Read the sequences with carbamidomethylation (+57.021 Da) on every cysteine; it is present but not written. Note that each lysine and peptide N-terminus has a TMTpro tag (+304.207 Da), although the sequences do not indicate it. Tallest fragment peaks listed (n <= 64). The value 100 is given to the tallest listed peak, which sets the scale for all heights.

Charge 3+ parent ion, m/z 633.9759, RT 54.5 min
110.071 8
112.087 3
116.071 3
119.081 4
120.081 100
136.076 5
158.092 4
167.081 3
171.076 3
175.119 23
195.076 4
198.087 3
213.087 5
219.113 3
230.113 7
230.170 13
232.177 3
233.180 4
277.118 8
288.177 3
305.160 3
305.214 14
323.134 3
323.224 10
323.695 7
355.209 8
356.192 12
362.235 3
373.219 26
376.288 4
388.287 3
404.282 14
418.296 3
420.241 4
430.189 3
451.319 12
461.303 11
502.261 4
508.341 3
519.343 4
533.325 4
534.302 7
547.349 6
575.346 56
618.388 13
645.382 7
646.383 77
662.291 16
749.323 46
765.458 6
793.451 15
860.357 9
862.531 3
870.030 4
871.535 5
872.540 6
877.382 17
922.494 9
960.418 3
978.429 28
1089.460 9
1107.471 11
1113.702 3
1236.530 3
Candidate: VGNAFETQSCEPTR
How sure: very high
Runners-up: n/a
Modified residues: only the fixed ones
Monoisotopic mass: 1898.9117 Da
Mass error: -3.1 ppm
Share of listed intensity explained: 79%
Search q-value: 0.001
From protein: Complement component C7 (C7, P10643)
Species: Homo sapiens
Precursor neutral mass: 1898.906 Da
Termini: one end was not made by the enzyme
Order not fixed by the main ion series: P12-T13
Labelled peaks: 120.081 -> F immonium; 646.383 -> b4; 575.346 -> b3; 749.323 -> y6; 978.429 -> y8; 373.219 -> y3; 175.119 -> y1; 877.382 -> y7; 662.291 -> y5; 793.451 -> b5; 305.214 -> tag ion; 404.282 -> b1; 618.388 -> a4; 356.192 -> y3-NH3; 1107.471 -> y9; 461.303 -> b2; 922.494 -> b6; 860.357 -> y7-NH3; 1089.460 -> y9-H2O; 355.209 -> y3-H2O; 277.118 -> FE internal; 230.113 -> TQ internal; 547.349 -> a3; 765.458 -> a5; 502.261 -> y4; 158.092 -> y1-NH3; 376.288 -> a1; 219.113 -> AF internal; 112.087 -> R-NH3 immonium; 430.189 -> y7-H2O++; 960.418 -> y8-H2O; 1236.530 -> y10-H2O; 323.134 -> y5-NH3++

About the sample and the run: The sample is from Homo sapiens. Protease: trypsin. Instrument and fragmentation method: Orbitrap Exploris 480, HCD.